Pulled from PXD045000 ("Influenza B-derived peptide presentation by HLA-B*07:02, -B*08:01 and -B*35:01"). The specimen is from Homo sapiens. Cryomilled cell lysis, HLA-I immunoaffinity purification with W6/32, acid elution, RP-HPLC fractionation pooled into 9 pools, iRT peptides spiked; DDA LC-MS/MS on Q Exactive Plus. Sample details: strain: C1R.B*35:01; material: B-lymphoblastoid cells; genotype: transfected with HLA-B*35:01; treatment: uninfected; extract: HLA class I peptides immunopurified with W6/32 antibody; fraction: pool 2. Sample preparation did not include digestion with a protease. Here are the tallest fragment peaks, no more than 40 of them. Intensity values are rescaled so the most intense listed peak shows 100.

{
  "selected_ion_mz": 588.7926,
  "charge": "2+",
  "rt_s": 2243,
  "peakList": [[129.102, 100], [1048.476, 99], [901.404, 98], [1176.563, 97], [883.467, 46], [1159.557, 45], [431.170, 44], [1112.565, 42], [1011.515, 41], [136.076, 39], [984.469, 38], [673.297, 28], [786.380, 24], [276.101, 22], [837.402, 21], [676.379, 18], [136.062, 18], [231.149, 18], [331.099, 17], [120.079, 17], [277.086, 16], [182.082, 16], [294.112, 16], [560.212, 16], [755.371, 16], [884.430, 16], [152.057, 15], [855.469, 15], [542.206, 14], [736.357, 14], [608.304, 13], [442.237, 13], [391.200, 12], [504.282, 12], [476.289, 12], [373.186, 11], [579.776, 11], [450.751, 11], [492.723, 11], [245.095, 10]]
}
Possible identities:
1. KFDILEHQM(+15.99)	confident, 99%
Modifications: oxidation on M9; Formula: C52H81N13O16S; Cleavages seen: 7 of 8; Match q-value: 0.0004; Protein's organism: Homo sapiens; Measured neutral mass: 1175.571 Da
Peak labels: {"immonium F": 120.079, "y2-H2O": 276.101, "y2-NH3": 277.086, "y2": 294.112, "b3-H2O": 373.186, "b3": 391.200, "y3": 431.170, "b7++": 442.237, "a4": 476.289, "b4": 504.282, "y4-H2O": 542.206, "y4": 560.212, "y5": 673.297, "y6": 786.380, "a7": 855.469, "b7": 883.467, "y7": 901.404, "y8": 1048.476, "precursor": 1176.563}